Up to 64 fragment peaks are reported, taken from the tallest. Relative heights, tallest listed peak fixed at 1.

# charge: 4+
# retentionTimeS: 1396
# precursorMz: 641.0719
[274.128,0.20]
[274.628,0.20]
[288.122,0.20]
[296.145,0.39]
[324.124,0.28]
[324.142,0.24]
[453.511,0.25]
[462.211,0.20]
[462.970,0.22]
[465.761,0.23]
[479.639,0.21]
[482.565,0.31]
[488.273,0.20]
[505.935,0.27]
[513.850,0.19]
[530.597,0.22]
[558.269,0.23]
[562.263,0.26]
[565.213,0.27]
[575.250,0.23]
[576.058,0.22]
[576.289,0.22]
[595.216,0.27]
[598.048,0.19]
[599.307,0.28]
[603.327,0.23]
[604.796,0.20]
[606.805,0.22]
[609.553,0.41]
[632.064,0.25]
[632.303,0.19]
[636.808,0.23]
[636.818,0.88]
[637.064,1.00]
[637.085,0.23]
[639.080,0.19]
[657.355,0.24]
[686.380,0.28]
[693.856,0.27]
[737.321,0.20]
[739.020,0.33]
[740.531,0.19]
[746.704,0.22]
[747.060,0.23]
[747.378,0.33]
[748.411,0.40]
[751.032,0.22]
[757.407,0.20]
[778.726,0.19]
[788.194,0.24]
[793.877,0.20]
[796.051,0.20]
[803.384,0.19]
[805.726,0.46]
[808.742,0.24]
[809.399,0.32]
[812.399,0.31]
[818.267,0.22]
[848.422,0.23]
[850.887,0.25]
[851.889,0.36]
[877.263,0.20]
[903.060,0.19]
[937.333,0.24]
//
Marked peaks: b(4)++ at 288.122, a(2) at 296.145, b(2) at 324.142, y(8)++ at 488.273, b(4) at 575.250, y(21)++++ at 606.805, p-NH3++++ at 636.818, p-NH3++++ isotope at 637.064, b(13)++ at 737.321, b(19)+++ at 739.020, y(20)+++ at 746.704, y(6) at 748.411, b(14)++ at 793.877, b(21)+++ at 805.726, y(21)+++ at 808.742, b(15)++ at 850.887
Top candidate: HWNHFGSGYRGSSLNIMRNLSK
Conf.: probable, 90%
Modified residues: none
Molecular formula: C112H169N37O31S
Explained intensity: 33%
Backbone bonds with an ion: 9 of 21
From protein: Ketosamine-3-kinase (Fn3krp, Q8K274)
Position in protein: 288-309
Protein's organism: Mus musculus

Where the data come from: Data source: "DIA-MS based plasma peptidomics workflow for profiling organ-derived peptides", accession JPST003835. Source organism: Mus musculus. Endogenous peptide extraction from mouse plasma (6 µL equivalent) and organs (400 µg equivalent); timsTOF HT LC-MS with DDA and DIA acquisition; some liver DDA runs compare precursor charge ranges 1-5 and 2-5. The sample: material: hippocampus; extract: endogenous peptide extract. Note that the peptides were measured with no protease digestion. For these measurements the instrument was timsTOF HT.